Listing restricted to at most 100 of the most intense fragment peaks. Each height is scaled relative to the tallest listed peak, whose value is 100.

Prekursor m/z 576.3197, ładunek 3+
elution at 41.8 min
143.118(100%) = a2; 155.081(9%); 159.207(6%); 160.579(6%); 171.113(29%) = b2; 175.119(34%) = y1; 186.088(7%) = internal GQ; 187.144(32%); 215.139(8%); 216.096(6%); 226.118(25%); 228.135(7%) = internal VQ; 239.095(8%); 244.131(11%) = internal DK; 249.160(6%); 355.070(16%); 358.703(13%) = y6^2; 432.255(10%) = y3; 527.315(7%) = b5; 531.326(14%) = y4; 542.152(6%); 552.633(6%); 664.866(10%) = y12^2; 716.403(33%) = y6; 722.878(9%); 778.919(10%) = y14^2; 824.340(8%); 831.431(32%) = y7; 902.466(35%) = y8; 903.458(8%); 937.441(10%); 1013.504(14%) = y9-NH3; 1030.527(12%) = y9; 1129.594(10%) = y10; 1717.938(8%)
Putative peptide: AVLDKAVQADGQVKER, probability 99%
Mods: none | Molecular formula: C73H127N23O25 | Calculated mass: 1725.9373 Da | Precursor mass error: -0.0 ppm | Intensity explained: 68% | Source protein: Programmed cell death 6-interacting protein (PDCD6IP, A0A3Q2HWB5) | Residues: 497-512 | Protein's organism: Equus caballus | Neutral mass: 1725.937 Da | Order taken from the database: A1-V2, L3-D4, G11-Q12, K14-E15

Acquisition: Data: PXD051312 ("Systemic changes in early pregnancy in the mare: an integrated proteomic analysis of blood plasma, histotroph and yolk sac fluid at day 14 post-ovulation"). The biological material was derived from Equus caballus. Peptides were produced with trypsin as the protease. How were the ions fragmented? By HCD.